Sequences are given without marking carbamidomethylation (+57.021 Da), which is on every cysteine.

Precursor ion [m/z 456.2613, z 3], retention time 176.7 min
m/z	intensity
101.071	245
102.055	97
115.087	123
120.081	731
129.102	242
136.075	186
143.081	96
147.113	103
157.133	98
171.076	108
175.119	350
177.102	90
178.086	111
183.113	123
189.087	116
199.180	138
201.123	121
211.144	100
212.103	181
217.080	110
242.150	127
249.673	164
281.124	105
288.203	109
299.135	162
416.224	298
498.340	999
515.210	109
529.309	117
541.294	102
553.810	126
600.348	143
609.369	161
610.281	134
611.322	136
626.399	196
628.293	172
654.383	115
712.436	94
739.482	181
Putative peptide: TDPNSILQPLLR (confidence 0.99)
Mass error: +0.3 ppm
Share of listed intensity explained: 46%
Precursor neutral mass: 1365.762 Da
Peak assignments:
101.071	245	imm(Q)
102.055	97	unknown
115.087	123	unknown
120.081	731	unknown
129.102	242	unknown
136.075	186	unknown
143.081	96	unknown
147.113	103	unknown
157.133	98	unknown
171.076	108	unknown
175.119	350	y1
177.102	90	unknown
178.086	111	unknown
183.113	123	unknown
189.087	116	a2
199.180	138	unknown
201.123	121	unknown
211.144	100	unknown
212.103	181	unknown
217.080	110	b2
242.150	127	unknown
249.673	164	y4++
281.124	105	int(PNS-H2O)
288.203	109	y2
299.135	162	int(PNS)
416.224	298	unknown
498.340	999	y4
515.210	109	b5
529.309	117	unknown
541.294	102	unknown
553.810	126	unknown
600.348	143	unknown
609.369	161	y5-NH3
610.281	134	b6-H2O
611.322	136	unknown
626.399	196	y5
628.293	172	b6
654.383	115	unknown
712.436	94	unknown
739.482	181	y6

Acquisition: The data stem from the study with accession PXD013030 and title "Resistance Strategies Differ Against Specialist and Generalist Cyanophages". Experimental condition: organism: Synechococcus; treatment: cyanophage infection. Digested with trypsin. Setup: Q Exactive, HCD.